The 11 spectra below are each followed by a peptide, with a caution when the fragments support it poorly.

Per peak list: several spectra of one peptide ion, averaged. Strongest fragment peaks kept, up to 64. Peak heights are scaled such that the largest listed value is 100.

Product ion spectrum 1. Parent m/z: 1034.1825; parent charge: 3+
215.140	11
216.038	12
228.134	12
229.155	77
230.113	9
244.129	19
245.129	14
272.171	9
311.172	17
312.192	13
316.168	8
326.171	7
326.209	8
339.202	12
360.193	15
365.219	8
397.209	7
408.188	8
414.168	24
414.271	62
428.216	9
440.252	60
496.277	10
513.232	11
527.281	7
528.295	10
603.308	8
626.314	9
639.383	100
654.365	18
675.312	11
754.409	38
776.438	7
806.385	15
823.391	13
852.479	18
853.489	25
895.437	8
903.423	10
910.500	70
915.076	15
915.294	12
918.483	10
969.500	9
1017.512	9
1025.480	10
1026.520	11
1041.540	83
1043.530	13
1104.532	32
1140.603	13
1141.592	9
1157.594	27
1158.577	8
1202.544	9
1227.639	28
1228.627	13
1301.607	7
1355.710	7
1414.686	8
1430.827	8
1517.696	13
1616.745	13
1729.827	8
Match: ALMPLGATYGEP[+15.9949]SNDVLQSVMGVDPQPAVK, 60% or ALM[+15.9949]PLGATYGEPSNDVLQSVMGVDPQPAVK, 20% or ALMPLGATYGEPSNDVLQSVM[+15.9949]GVDPQPAVK, 10%
Localization is not certain.
Ion assignments, taking the likeliest candidate: 229.155: y2-NH3, 230.113: GAT internal, 245.129: LM internal, 316.168: b3, 339.202: PLGA internal, 414.271: y4, 440.252: PLGAT internal, 603.308: PLGATY internal, 639.383: y6, 654.365: b7, 754.409: y7, 910.500: y9, 918.483: b9, 1041.540: y10, 1104.532: b11, 1140.603: y11, 1141.592: y11 isotope, 1227.639: y12, 1228.627: y12 isotope, 1355.710: y13

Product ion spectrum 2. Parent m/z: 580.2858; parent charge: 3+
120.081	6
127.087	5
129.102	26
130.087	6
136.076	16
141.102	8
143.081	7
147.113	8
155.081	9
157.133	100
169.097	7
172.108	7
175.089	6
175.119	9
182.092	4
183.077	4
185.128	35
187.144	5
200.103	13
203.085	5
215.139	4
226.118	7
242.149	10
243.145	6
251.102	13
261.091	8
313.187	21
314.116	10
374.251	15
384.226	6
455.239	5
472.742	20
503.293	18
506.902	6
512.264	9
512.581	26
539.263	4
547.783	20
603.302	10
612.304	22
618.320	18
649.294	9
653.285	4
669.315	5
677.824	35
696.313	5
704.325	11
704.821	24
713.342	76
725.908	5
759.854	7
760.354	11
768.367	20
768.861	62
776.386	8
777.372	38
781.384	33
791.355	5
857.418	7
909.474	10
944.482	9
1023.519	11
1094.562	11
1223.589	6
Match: ALQ[+0.9840]AMEANKYDEARK, 99%
Calculated mass: 1737.8356 Da
Backbone bonds with an ion: 12 of 14
Residues the ladder does not order: A1-L2, A13-R14
Ion assignments: 129.102: y1-H2O, 130.087: y1-NH3, 136.076: imm(Y), 147.113: y1, 157.133: a2, 175.089: AM-CO internal, 185.128: b2, 203.085: AM internal, 243.145: y4-H2O++, 261.091: ME internal, 374.251: y3, 455.239: y7++, 503.293: y4, 512.264: y8++, 547.783: y9++, 603.302: y10-H2O++, 612.304: y10++, 618.320: y5, 669.315: y11-NH3++, 677.824: y11++, 713.342: y12++, 768.861: y13-H2O++, 781.384: y6, 909.474: y7, 1023.519: y8, 1094.562: y9

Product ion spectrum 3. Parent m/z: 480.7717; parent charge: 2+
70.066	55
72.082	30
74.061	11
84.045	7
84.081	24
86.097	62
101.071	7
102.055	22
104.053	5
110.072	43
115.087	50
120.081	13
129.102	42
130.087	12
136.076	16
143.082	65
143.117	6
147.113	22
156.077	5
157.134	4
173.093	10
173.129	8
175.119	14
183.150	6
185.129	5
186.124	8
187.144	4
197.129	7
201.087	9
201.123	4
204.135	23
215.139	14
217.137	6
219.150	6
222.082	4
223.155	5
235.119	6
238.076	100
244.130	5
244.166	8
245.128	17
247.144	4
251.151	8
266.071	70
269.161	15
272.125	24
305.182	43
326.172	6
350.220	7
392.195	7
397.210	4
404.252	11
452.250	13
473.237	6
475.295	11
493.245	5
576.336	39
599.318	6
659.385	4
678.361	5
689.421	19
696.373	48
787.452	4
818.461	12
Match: AAEITAVTGK, 99%
Calculated mass: 959.5288 Da
Backbone bonds with an ion: 7 of 9
Residues the ladder does not order: T5-A6
Ion assignments: 72.082: imm(V), 74.061: imm(T), 84.045: imm(E-H2O), 84.081: imm(K-NH3), 86.097: imm(L/I), 102.055: imm(E), 115.087: a2, 129.102: y1-H2O, 130.087: y1-NH3, 143.082: b2, 147.113: y1, 186.124: y2-H2O, 204.135: y2, 244.130: a3, 272.125: b3, 305.182: y3, 404.252: y4, 576.336: y6, 689.421: y7, 818.461: y8

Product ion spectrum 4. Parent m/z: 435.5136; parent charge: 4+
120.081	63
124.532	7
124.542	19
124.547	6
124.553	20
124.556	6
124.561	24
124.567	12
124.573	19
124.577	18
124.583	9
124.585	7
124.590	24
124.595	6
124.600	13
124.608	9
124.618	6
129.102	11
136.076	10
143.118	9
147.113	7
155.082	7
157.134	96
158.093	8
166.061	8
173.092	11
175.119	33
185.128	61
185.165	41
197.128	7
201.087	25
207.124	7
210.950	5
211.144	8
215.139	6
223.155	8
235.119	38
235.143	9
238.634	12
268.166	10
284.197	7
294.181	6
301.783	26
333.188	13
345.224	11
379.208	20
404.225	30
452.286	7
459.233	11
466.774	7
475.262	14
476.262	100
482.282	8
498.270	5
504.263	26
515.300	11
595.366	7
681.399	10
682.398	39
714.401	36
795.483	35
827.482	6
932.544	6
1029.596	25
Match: ALVLAELPHISLHGLR, 99%
Calculated mass: 1738.0254 Da
Backbone bonds with an ion: 10 of 15
Residues the ladder does not order: A1-L2, L4-L7, G14-L15
Ion assignments: 157.134: a2, 158.093: y1-NH3, 175.119: y1, 185.128: b2, 284.197: b3, 333.188: y6-NH3++, 345.224: y3, 466.774: y8++, 482.282: y4, 515.300: y9++, 595.366: y5, 682.398: y6, 795.483: y7, 932.544: y8, 1029.596: y9

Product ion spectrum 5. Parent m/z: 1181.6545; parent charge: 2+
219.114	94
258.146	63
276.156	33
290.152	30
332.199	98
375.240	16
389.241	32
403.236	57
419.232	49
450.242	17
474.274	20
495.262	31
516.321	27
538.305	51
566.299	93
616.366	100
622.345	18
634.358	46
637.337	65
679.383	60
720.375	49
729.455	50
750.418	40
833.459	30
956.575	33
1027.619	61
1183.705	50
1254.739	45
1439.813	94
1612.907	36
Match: AFLYALATAGQ[+0.9840]AGVANLLNLIEK, 99%
Calculated mass: 2361.2944 Da
Backbone bonds with an ion: 14 of 22
Residues the ladder does not order: A1-F2, T8-Q11, G13-V14, N16-L17, N19-L20, E22-K23
Ion assignments: 219.114: b2, 258.146: y2-H2O, 276.156: y2, 332.199: b3, 389.241: y3, 419.232: YALA internal, 495.262: b4, 538.305: a5, 566.299: b5, 616.366: y5, 679.383: b6, 729.455: y6, 750.418: b7, 833.459: b8-H2O, 956.575: y8, 1027.619: y9, 1183.705: y11, 1254.739: y12, 1612.907: y16

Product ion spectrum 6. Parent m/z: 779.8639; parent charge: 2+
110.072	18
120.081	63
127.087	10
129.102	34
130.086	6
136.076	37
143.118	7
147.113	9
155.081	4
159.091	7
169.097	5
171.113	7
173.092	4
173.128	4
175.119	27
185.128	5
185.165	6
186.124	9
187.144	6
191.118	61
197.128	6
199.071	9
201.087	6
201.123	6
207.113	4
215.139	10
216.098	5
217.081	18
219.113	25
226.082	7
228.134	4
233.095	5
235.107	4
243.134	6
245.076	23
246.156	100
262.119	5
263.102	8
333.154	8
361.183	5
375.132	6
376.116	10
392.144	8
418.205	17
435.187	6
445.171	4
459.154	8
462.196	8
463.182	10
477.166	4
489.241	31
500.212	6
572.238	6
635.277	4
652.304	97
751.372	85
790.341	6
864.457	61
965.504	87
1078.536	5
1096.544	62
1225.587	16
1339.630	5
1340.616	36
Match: AFN[+0.9840]EMTLVYAGDAR, 99%
Calculated mass: 1557.7133 Da
Backbone bonds with an ion: 12 of 13
Residues the ladder does not order: A1-F2
Ion assignments: 120.081: imm(F), 136.076: imm(Y), 175.119: y1, 187.144: TL-CO internal, 191.118: a2, 197.128: TL-H2O internal, 207.113: YA-CO internal, 215.139: TL internal, 217.081: N[+0.9840]E-CO internal, 219.113: b2, 233.095: MT internal, 235.107: YA internal, 245.076: N[+0.9840]E internal, 246.156: y2, 263.102: FN[+0.9840] internal, 361.183: y3, 376.116: N[+0.9840]EM internal, 392.144: FN[+0.9840]E internal, 418.205: y4, 435.187: a4, 445.171: b4-H2O, 463.182: b4, 477.166: N[+0.9840]EMT internal, 489.241: y5, 635.277: y6-NH3, 652.304: y6, 751.372: y7, 790.341: b7-H2O, 864.457: y8, 965.504: y9, 1078.536: y10-H2O, 1096.544: y10, 1225.587: y11, 1340.616: y12

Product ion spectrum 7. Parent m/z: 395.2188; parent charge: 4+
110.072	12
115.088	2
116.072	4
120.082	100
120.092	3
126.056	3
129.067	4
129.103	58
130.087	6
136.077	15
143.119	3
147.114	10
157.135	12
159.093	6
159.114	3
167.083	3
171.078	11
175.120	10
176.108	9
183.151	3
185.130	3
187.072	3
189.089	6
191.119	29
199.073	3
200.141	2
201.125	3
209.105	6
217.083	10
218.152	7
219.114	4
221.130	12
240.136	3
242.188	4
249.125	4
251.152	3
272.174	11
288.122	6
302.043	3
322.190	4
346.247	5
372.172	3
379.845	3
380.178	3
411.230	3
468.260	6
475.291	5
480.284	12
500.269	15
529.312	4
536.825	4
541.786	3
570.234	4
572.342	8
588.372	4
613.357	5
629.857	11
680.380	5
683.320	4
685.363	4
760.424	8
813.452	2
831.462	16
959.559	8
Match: AFTDAIKAGDIEKAK, 99%
Calculated mass: 1576.8461 Da
Backbone bonds with an ion: 12 of 14
Residues the ladder does not order: A1-F2, G9-D10
Ion assignments: 120.082: imm(F), 129.067: AG internal, 129.103: y1-H2O, 130.087: y1-NH3, 147.114: y1, 157.135: AI-CO internal, 185.130: AI internal, 187.072: DA internal, 189.089: TD-CO internal, 191.119: a2, 199.073: TD-H2O internal, 200.141: y2-H2O, 201.125: y2-NH3, 217.083: TD internal, 218.152: y2, 219.114: b2, 221.130: FT-CO internal, 242.188: IK internal, 249.125: FT internal, 288.122: TDA internal, 346.247: y3, 475.291: y4, 480.284: y9++, 536.825: y10++, 572.342: y11++, 588.372: y5, 629.857: y12++, 680.380: y13++, 760.424: y7, 813.452: y8-H2O, 831.462: y8, 959.559: y9

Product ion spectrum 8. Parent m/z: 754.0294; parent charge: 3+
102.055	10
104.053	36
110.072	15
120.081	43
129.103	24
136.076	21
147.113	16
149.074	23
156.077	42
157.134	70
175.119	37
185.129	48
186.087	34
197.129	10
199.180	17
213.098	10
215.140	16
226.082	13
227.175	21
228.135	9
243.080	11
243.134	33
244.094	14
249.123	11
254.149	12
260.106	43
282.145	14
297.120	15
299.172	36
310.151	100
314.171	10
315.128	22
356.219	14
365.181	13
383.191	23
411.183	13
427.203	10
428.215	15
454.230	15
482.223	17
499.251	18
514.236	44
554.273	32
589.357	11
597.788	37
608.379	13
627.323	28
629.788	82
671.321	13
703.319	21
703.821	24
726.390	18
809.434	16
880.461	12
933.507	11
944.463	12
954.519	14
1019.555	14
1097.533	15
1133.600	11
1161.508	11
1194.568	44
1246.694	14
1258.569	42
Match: ALEN[+0.9840]ALLEFPGC[+57.0215]AM[+15.9949]VISHDR, 99%
Calculated mass: 2259.0664 Da
Backbone bonds with an ion: 10 of 19
Residues the ladder does not order: A1-L2, N4-E8, G11-C12, A13-V15, H18-D19
Ion assignments: 102.055: imm(E), 104.053: imm(M), 110.072: imm(H), 120.081: imm(F), 157.134: a2, 175.119: y1, 185.129: b2, 314.171: b3, 356.219: LLE internal, 411.183: b4-H2O, 427.203: y3, 428.215: y7-H2O++, 482.223: b5-H2O, 514.236: y4, 597.788: y11-CH4SO++, 627.323: y5, 629.788: y11++, 671.321: y12-CH4SO++, 703.319: y12++, 703.821: y12++ isotope, 809.434: y7-CH4SO, 880.461: y8-CH4SO, 944.463: y8, 1161.508: y10, 1194.568: y11-CH4SO, 1258.569: y11

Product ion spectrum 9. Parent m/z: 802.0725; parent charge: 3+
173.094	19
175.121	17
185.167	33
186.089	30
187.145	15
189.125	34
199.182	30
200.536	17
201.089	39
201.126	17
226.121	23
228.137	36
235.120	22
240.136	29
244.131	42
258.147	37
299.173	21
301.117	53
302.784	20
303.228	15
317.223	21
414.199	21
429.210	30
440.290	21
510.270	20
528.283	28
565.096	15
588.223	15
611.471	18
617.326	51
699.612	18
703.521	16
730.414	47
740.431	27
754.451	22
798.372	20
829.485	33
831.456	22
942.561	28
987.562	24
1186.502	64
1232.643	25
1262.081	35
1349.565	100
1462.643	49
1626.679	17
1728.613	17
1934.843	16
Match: AEYTPHVDTGDYIIVLNADKVA, 90%
Calculated mass: 2403.1958 Da
Backbone bonds with an ion: 10 of 21
Residues the ladder does not order: A1-E2, Y3-V7, D8-D11, N17-D19, V21-A22
Ion assignments: 173.094: a2, 189.125: y2, 201.089: b2, 299.173: LNA internal, 301.117: NAD internal, 317.223: y3, 414.199: LNAD internal, 429.210: NADK internal, 440.290: IVLN internal, 617.326: y6, 730.414: y7, 798.372: b7, 829.485: y8, 942.561: y9, 1186.502: b11, 1349.565: b12, 1462.643: b13

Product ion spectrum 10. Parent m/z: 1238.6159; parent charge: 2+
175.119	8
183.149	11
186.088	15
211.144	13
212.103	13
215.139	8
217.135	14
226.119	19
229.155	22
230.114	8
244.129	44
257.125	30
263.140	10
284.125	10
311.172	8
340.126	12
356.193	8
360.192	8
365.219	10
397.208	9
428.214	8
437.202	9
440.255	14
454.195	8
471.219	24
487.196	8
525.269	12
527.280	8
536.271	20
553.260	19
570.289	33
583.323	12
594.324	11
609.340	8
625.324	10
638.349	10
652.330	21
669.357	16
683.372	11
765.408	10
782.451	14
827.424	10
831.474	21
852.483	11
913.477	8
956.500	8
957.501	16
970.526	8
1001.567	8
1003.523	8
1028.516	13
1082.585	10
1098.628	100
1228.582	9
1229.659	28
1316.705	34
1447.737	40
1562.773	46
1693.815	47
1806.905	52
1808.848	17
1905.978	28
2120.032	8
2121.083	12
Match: AN[+0.9840]AVDVVLMDMSMPGIGGLEATRK, 90%
Calculated mass: 2475.2172 Da
Backbone bonds with an ion: 11 of 23
Residues the ladder does not order: A1-V4, D5-V6, G15-I16, G17-K24
Ion assignments: 230.114: a3, 454.195: b5-H2O, 553.260: b6-H2O, 652.330: b7-H2O, 765.408: b8-H2O, 831.474: y8, 1001.567: y10, 1098.628: y11, 1229.659: y12, 1316.705: y13, 1447.737: y14, 1562.773: y15, 1693.815: y16, 1806.905: y17, 1905.978: y18, 2120.032: y20

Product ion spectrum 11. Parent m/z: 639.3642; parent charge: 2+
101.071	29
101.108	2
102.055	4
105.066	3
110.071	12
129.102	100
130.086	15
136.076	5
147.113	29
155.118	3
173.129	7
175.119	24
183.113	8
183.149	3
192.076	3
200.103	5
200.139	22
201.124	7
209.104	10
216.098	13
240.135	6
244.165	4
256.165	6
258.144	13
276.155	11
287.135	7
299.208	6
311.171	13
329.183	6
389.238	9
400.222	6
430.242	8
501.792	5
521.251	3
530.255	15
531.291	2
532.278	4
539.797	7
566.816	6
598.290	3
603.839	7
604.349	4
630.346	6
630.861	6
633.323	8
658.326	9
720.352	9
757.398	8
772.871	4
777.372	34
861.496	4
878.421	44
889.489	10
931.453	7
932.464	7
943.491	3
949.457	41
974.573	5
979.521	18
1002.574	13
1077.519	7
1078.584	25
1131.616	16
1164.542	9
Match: AKVGDRYVLEK, 99%
Calculated mass: 1276.7139 Da
Backbone bonds with an ion: 6 of 10
Residues the ladder does not order: G4-V8
Ion assignments: 101.108: imm(K), 102.055: imm(E), 129.102: y1-H2O, 130.086: y1-NH3, 136.076: imm(Y), 147.113: y1, 183.113: b2-NH3, 200.139: b2, 258.144: y2-H2O, 276.155: y2, 299.208: b3, 389.238: y3, 400.222: KVGD internal, 501.792: b9++, 531.291: y9-NH3++, 539.797: y9++, 603.839: y10++, 604.349: y10++ isotope, 861.496: a8, 889.489: b8, 974.573: a9, 979.521: y8, 1002.574: b9, 1078.584: y9, 1131.616: b10

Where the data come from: The biological material was derived from Escherichia coli. Fragmentation = HCD.